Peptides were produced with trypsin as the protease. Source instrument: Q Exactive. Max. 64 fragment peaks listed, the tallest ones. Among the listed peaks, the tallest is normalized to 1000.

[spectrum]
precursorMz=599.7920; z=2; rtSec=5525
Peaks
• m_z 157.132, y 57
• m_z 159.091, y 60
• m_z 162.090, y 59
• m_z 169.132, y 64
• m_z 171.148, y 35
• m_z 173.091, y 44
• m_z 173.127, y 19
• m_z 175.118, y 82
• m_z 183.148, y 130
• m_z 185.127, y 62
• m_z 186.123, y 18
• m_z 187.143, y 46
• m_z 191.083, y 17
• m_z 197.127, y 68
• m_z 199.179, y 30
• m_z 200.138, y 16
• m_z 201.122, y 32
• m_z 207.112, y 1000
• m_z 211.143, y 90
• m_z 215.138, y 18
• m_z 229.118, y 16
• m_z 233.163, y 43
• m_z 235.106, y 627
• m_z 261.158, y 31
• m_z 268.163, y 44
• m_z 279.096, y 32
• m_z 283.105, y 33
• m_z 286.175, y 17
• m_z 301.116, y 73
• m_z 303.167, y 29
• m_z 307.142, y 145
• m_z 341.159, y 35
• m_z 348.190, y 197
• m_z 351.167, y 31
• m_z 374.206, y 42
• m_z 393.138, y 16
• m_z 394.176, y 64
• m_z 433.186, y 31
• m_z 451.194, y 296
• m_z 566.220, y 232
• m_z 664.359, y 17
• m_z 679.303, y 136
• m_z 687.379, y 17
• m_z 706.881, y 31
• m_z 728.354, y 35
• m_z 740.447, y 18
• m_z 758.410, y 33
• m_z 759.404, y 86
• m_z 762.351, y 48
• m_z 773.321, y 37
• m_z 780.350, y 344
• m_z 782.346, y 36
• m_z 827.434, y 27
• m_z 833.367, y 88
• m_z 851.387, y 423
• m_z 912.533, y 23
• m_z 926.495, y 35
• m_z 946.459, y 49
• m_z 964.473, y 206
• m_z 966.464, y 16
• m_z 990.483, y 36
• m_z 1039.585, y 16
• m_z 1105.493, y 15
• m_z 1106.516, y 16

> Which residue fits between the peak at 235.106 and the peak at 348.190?
The gap amounts to 113.084; the matching residue is leucine or isoleucine (L/I) at residue mass 113.084.

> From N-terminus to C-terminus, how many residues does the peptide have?
Length: 11 residues.

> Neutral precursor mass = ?
With 1.00728 as the proton mass, (m/z − 1.00728) × 2 = 1197.569 Da.

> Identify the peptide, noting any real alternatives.
SFLATLDGSC[Carbamidomethyl]K (99%)

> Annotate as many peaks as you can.
mz,ion
157.13,int LA-CO
173.09,int AT
185.13,int LA
187.14,int TL-CO
197.13,int TL-H2O
201.12,int LD-CO
207.11,a2
215.14,int TL
229.12,int LD
233.16,int FL-CO
235.11,b2
261.16,int FL
268.16,int LAT-H2O
286.18,int LAT
307.14,y2
348.19,b3
394.18,y3
433.19,y4-H2O
451.19,y4
566.22,y5
679.30,y6
780.35,y7
851.39,y8
946.46,y9-H2O
964.47,y9

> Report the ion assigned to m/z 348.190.
m/z 348.190 is labelled b3, which refers to the first 3 residues (SFL), charge 1+.